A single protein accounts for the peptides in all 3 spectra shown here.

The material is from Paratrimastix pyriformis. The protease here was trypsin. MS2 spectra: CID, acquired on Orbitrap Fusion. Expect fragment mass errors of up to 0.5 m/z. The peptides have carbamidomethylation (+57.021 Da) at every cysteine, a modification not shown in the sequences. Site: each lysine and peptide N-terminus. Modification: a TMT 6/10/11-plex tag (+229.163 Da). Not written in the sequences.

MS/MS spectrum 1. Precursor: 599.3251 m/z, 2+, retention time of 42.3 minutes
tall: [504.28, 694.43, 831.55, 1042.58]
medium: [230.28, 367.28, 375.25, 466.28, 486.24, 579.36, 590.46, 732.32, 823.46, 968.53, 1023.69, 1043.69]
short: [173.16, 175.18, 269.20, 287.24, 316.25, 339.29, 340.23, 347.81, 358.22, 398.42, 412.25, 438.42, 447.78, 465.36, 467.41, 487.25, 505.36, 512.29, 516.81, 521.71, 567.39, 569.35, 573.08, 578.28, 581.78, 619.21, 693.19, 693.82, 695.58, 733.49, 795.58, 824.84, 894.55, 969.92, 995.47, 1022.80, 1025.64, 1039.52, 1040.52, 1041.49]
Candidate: HVLDEAER (99%)
Assigned peaks: y1 at 175.18, a1 at 339.29, b4 2+ at 347.81, b1 at 367.28, y3 at 375.25, b5 2+ at 412.25, a2 at 438.42, b6 2+ at 447.78, b2 at 466.28, b2 isotope at 467.41, y4-H2O at 486.24, y4 at 504.28, y4 isotope at 505.36, b7 2+ at 512.29, b3 at 579.36, prec-H2O 2+ at 590.46, y5 at 619.21, b4 at 694.43, b4 isotope at 695.58, y6 at 732.32, y6 isotope at 733.49, a5 at 795.58, b5 at 823.46, y7 at 831.55, b6 at 894.55, a7 at 995.47, b7 at 1023.69

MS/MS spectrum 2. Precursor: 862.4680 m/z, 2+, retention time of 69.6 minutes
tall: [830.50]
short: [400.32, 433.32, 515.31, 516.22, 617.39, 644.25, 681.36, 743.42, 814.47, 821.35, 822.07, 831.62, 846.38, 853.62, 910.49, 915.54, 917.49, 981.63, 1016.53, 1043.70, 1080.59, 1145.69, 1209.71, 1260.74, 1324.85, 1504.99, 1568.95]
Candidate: AVDEVATQTM[Oxidation]GK (99%)
Assigned peaks: b2 at 400.32, y2 at 433.32, b3 at 515.31, b3 isotope at 516.22, b4 at 644.25, y4 at 681.36, b5 at 743.42, b6 at 814.47, prec-H2O 2+ at 853.62, b7 at 915.54, y7 at 981.63, y9 at 1209.71

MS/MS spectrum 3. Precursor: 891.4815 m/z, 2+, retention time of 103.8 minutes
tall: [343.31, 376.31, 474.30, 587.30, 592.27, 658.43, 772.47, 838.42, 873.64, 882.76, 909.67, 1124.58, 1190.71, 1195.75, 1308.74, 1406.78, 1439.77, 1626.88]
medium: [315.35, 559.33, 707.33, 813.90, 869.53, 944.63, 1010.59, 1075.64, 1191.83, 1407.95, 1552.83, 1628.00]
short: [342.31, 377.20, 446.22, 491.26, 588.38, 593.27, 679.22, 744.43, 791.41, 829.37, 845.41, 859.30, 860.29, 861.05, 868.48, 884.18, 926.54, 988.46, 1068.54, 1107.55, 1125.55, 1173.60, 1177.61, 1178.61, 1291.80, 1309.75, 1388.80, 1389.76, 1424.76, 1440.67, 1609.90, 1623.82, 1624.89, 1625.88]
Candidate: IMIANTAMDTDK (99%)
Assigned peaks: a1 at 315.35, b1 at 343.31, y1 at 376.31, y1 isotope at 377.20, b2 at 474.30, y2 at 491.26, a3 at 559.33, b3 at 587.30, b3 isotope at 588.38, y3 at 592.27, y3 isotope at 593.27, b4 at 658.43, y4 at 707.33, a5 at 744.43, b5 at 772.47, y5 at 838.42, b6 at 873.64, prec-H2O 2+ at 882.76, y6 at 909.67, b7-H2O at 926.54, b7 at 944.63, y7 at 1010.59, b8 at 1075.64, y8-NH3 at 1107.55, y8 at 1124.58, y8 isotope at 1125.55, b9-NH3 at 1173.60, y9-H2O at 1177.61, y9-NH3 at 1178.61, b9 at 1190.71, b9 isotope at 1191.83, y9 at 1195.75, b10 at 1291.80, y10 at 1308.74, y10 isotope at 1309.75, b11-H2O at 1388.80, b11-NH3 at 1389.76, b11 at 1406.78, b11 isotope at 1407.95, y11 at 1439.77, y11 isotope at 1440.67

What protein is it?
CCT-beta (PAPYR_4665, A0ABQ8UPV6).

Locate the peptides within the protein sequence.
IMIANTAMDTDK (231-242), HVLDEAER (375-382), AVDEVATQTMGK (414-425).

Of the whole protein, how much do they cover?
32 of 529 residues, which is 6%.